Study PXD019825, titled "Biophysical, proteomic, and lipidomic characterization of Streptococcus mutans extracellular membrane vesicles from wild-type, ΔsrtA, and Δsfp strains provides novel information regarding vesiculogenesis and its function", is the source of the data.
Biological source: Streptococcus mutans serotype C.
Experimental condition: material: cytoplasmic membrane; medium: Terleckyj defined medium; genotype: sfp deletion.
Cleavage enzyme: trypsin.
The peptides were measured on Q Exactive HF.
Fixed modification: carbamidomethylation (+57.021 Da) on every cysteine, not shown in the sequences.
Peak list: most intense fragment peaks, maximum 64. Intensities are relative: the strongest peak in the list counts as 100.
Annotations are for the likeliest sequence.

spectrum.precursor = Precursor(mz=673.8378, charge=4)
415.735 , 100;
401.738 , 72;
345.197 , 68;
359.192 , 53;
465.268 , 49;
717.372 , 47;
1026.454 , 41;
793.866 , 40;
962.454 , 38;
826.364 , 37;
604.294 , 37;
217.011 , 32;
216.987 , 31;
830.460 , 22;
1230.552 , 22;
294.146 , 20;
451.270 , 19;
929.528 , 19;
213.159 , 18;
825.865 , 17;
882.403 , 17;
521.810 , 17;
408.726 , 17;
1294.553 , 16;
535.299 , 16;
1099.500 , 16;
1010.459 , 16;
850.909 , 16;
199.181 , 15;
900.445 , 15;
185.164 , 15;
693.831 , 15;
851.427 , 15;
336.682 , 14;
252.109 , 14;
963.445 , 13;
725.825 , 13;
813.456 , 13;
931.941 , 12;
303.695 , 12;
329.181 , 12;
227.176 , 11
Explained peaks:
185.164  internal IV-CO
199.181  internal LI-CO
213.159  internal IV
227.176  internal LI
252.109  internal NH
294.146  y(2)
359.192  b(6)^2
415.735  b(7)^2
465.268  b(8)^2
521.810  b(9)^2
604.294  b(5)
717.372  b(6)
725.825  y(13)^2
793.866  y(15)-CH4SO^2
825.865  y(15)^2
830.460  b(7)
882.403  y(16)^2
929.528  b(8)
931.941  y(17)^2
962.454  y(9)-CH4SO
1026.454  y(9)
1230.552  y(11)-CH4SO
1294.553  y(11)
Peptide matches:
#1 SKNHHLIVLAEGVMHGEEFAAQM(ox)K (prob. 85%)
Modified residues: oxidation on M23
Calculated monoisotopic mass: 2691.3261 Da
Bonds covered: 9 of 23
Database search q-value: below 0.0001
Protein match: ATP-dependent 6-phosphofructokinase (pfkA, Q8DTX6)
Position in protein: 213-236
Precursor neutral mass: 2691.322 Da